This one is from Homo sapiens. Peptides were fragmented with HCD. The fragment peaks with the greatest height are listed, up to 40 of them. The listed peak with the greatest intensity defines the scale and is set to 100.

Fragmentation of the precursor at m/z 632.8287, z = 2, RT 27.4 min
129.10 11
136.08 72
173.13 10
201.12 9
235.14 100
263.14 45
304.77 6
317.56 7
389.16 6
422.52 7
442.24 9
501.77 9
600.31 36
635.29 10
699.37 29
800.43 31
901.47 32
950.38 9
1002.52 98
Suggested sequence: YVTTTVSAHSAK
Assignment confidence: 99%
Elemental formula: C55H89N15O19
Precursor error: -2.4 ppm
Bonds covered: 6 of 11
Protein: Gamma-tubulin complex component 2 (TUBGCP2, Q9BSJ2)
Precursor neutral mass: 1263.643 Da
Order not shown by the fragments: Y1-V2, S7-A8, H9-K12
Ions assigned: {"a2": 235.14, "y10": 1002.52, "Y immonium": 136.08, "b2": 263.14, "y6": 600.31, "y9": 901.47, "y8": 800.43, "y7": 699.37, "y1-H2O": 129.10, "y4": 442.24, "y10^2": 501.77, "y2-NH3": 201.12}